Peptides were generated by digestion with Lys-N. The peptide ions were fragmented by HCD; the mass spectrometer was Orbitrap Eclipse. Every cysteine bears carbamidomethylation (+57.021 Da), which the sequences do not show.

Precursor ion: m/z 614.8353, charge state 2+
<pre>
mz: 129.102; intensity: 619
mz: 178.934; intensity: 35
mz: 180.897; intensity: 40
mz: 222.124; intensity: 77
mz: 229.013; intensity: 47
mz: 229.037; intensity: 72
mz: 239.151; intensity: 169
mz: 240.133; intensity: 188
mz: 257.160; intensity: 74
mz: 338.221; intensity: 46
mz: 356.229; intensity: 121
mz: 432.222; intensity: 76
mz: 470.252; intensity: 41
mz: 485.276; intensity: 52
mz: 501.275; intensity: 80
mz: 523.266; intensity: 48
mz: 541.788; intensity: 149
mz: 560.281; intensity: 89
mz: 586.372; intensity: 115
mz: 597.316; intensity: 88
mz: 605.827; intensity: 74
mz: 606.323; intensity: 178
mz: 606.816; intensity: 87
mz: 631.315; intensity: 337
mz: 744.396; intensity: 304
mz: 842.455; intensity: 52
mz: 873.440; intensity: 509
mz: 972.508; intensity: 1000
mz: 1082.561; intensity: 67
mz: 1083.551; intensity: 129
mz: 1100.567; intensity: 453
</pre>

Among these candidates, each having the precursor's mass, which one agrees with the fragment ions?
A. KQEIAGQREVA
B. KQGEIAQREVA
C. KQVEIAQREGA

Choose C, KQVEIAQREGA.

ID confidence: near certain
Fragment matches: 972.508 [y9]; 873.440 [y8]; 1100.567 [y10]; 631.315 [y6]; 744.396 [y7]; 240.133 [b2-NH3]; 606.323 [parent-NH3++]; 239.151 [b2-H2O]; 541.788 [y10-H2O++]; 1083.551 [y10-NH3]; 356.229 [b3]; 560.281 [y5]; 432.222 [y4]; 257.160 [b2]; 605.827 [parent-H2O++]; 1082.561 [y10-H2O]; 485.276 [b4]; 338.221 [b3-H2O]